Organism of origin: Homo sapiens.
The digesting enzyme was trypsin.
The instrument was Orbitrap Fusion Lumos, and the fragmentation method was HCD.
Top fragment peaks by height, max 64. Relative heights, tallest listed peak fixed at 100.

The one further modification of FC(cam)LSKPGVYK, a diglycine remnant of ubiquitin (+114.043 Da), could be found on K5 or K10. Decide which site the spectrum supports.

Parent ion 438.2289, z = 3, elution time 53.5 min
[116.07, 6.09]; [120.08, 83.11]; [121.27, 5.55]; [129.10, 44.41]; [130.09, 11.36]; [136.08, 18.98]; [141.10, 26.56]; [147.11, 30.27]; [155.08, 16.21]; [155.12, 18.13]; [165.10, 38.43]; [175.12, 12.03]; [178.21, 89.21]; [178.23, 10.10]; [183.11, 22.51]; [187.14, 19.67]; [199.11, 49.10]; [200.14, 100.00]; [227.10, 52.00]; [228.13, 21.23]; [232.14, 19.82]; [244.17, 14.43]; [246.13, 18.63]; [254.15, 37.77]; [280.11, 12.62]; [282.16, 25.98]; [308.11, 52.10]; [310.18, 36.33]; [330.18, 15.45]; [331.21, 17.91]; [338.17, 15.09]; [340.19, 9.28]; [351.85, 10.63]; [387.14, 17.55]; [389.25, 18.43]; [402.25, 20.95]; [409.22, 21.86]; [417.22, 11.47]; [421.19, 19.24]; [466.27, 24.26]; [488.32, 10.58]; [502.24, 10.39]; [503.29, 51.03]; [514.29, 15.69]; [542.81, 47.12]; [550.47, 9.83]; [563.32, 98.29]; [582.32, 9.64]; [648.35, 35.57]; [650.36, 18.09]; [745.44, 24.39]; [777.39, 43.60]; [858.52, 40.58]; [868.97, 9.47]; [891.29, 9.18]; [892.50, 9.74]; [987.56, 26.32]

Agreement with y1+ at 147.11, y2+ at 310.18 and y5+ at 563.32 is found for K5 but not for K10. K5 bears the modification, and the peptide is FC(cam)LSK(gg)PGVYK.

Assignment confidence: very high, 99%
Peak assignments:
  120.08 imm(F)
  129.10 y1-H2O+
  130.09 y1-NH3+
  136.08 imm(Y)
  147.11 y1+
  254.15 internal-PGV
  280.11 a2+
  282.16 y5++
  308.11 b2+
  310.18 y2+
  421.19 b3+
  466.27 y4+
  503.29 y8++
  563.32 y5+
  987.56 y8-H2O+